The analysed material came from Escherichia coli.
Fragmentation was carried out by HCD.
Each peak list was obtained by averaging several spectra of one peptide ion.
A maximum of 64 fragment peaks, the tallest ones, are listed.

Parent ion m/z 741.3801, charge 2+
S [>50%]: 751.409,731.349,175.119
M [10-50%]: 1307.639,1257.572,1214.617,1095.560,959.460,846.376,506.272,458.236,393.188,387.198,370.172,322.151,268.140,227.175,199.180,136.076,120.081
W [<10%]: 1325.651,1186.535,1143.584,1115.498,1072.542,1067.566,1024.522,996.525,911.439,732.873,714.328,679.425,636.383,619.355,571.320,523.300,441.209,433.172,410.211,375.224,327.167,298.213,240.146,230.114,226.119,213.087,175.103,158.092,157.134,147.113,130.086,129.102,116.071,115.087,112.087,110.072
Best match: Q(pyro)RAALIDC(cam)LAPDR [0.99]
Mods: cyclisation to pyroglutamate on Q1 and carbamidomethylation on C8 | Monoisotopic mass: 1480.7456 Da | Share of listed intensity explained: 84% | Bonds covered: 10 of 12 | Protein match: Outer membrane protein A (ompA, P0A910) | Protein positions: 316-328 | Protein's organism: Escherichia coli
What each peak is:
112.09 → imm R-NH3
158.09 → y1-NH3
175.12 → y1
199.18 → LI-CO internal
213.09 → PD internal
227.18 → LI internal
240.15 → a2
268.14 → b2
298.21 → ALI internal
322.15 → b3-NH3
370.17 → y3-NH3
387.20 → y3
393.19 → b4-NH3
410.21 → b4
441.21 → y4-NH3
458.24 → y4
506.27 → b5-NH3
523.30 → b5
571.32 → y5
619.36 → b6-NH3
636.38 → b6
714.33 → y6-NH3
731.35 → y6
732.87 → precursor-NH3(2+)
751.41 → b7
846.38 → y7
911.44 → b8
959.46 → y8
996.53 → a9
1024.52 → b9
1067.57 → a10
1072.54 → y9
1095.56 → b10
1143.58 → y10
1214.62 → y11
1307.64 → b12